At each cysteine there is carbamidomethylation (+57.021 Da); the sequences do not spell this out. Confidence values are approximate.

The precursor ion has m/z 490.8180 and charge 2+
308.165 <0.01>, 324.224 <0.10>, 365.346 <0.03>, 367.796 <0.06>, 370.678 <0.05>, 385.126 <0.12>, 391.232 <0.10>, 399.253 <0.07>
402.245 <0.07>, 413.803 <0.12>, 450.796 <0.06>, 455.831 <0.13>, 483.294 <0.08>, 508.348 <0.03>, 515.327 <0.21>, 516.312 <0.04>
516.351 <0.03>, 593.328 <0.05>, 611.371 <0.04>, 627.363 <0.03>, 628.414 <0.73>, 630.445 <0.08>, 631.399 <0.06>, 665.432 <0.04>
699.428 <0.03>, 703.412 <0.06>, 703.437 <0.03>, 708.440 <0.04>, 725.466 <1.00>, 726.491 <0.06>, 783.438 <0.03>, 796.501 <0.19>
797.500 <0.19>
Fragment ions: 402.25 [y3 +LNR]; 515.33 [y4 +I]; 628.41 [y5 +L]; 725.47 [y6 +P]; 796.50 [y7 +A]; 708.44 [y6-NH3]; 797.50 [y7 M+1]
Rank 1: ALAPLILNR (almost certain)
Calculated mass: 979.6179 Da; Error: +3.7 ppm; Explained intensity: 61%; Cleavages seen: 5 of 8; Species: Caulobacter vibrioides; Observed mass: 979.621 Da

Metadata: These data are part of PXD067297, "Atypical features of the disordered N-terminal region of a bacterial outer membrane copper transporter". The sample comes from Caulobacter vibrioides NA1000. Experimental condition: strain: NA1000; medium: PYE. Proteins were subjected to digestion with trypsin. Instrument = timsTOF Pro.